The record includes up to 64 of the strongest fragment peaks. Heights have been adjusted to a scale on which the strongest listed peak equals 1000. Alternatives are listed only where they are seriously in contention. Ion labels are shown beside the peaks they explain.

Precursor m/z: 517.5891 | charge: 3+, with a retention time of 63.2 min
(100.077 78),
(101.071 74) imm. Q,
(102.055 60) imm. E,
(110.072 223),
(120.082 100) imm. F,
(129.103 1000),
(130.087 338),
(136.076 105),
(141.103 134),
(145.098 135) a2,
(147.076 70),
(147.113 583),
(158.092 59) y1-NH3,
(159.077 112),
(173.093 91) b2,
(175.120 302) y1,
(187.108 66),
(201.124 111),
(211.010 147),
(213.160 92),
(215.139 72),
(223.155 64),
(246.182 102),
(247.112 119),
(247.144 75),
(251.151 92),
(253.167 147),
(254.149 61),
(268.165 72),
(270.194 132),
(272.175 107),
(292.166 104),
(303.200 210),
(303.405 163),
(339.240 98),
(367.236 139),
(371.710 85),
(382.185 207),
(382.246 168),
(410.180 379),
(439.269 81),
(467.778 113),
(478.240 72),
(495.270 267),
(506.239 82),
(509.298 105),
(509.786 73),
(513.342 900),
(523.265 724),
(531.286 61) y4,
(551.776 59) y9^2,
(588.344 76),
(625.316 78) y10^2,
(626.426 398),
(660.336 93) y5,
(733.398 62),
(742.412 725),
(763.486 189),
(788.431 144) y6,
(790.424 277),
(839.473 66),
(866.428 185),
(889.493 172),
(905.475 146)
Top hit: ATEFDAQKENIER 90%
PTMs: none | Molecular formula: C65H103N19O25 | Precursor error: +5.3 ppm | Explained intensity: 11% | Cleavages seen: 7 of 12 | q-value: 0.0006 | Protein match: GM08665p (l(2)k14505, Q8T3M6) | Observed mass: 1549.745 Da | Termini: one end was not made by the enzyme | Residues whose order the peaks leave open: A1-T2, D5-Q7, N10-E12

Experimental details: The sample analysed here came from Drosophila melanogaster. The protein sample was treated with trypsin for digestion. MS2 fragmentation method: HCD.